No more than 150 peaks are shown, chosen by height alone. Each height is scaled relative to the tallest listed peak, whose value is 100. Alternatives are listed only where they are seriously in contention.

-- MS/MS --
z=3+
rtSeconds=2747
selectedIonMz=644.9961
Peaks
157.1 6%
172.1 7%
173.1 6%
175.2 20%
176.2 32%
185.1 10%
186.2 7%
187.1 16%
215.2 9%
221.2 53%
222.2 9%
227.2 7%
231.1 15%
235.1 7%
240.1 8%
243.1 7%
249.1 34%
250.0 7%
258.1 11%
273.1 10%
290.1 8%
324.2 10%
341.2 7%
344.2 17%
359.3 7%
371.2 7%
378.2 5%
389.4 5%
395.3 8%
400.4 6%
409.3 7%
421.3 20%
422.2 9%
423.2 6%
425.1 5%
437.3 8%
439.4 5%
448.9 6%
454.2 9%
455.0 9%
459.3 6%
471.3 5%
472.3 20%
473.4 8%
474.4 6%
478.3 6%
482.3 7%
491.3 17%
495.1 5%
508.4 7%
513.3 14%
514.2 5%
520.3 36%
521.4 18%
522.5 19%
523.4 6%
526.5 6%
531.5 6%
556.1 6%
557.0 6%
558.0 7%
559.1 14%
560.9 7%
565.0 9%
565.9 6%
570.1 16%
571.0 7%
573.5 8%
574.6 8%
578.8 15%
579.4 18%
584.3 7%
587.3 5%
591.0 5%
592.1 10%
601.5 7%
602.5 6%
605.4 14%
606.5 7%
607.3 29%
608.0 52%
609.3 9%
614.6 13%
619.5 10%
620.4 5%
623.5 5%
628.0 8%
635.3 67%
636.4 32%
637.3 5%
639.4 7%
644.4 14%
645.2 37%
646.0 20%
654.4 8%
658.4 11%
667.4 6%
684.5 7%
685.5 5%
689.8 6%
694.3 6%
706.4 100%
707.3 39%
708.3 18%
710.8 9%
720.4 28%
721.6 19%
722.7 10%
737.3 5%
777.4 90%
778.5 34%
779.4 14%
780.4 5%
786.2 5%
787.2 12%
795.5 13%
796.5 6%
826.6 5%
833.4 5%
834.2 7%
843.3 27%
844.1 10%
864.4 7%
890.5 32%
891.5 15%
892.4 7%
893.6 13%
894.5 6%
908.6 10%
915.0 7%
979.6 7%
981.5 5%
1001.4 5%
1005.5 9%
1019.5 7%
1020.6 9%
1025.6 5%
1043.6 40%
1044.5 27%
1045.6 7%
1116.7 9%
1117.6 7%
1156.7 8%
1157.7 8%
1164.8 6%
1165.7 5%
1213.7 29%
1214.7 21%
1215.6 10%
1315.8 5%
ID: FTLEKTPPELAADVMDR (confidence 0.99)
Modifications: none; Chemical formula: C85H137N21O28S; Theoretical neutral mass: 1931.9663 Da; Precursor mass error: +0.1 ppm; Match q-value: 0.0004; Source protein: Cell shape-determining protein MreB (mreB, B8I6P9); Measured neutral mass: 1931.966 Da
Interpreted peaks: 706.4 -> y6, 777.4 -> y7, 635.3 -> y5, 221.2 -> a2, 1043.6 -> b9, 707.3 -> y6 isotope, 520.3 -> y4, 778.5 -> y7 isotope, 249.1 -> b2, 636.4 -> y5 isotope, 890.5 -> y8, 607.3 -> y11++, 1213.7 -> y11, 720.4 -> b6, 1044.5 -> b9 isotope, 843.3 -> y15++, 1214.7 -> y11 isotope, 175.2 -> y1, 421.3 -> y3, 522.5 -> b9++, 491.3 -> b4, 344.2 -> b3-H2O, 231.1 -> b2-H2O, 891.5 -> y8 isotope, 559.1 -> y10++, 513.3 -> b9-H2O++, 605.4 -> b11-H2O++, 614.6 -> b11++, 893.6 -> y16++, 619.5 -> b5, 1116.7 -> y10, 290.1 -> y2, 1156.7 -> b10, 1117.6 -> y10 isotope, 1019.5 -> y9, 1025.6 -> b9-H2O, 620.4 -> b5 isotope

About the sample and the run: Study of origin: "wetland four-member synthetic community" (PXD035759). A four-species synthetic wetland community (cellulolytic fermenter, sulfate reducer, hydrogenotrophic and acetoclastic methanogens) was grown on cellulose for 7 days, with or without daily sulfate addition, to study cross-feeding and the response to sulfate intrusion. Recorded for this sample: organism: Ruminiclostridium cellulolyticum + Desulfovibrio vulgaris + Methanospirillum hungatei + Methanosaeta concilii; strain: H10 + Hildenborough + JF-1 + GP6; material: cells (quad-culture cell pellet); medium: modified VM medium with 10 g/L cellulose. Protein digestion was performed with trypsin. Acquisition details: instrument LTQ Orbitrap Elite, fragmentation HCD. The fragment scans are low resolution (about ±0.5 m/z).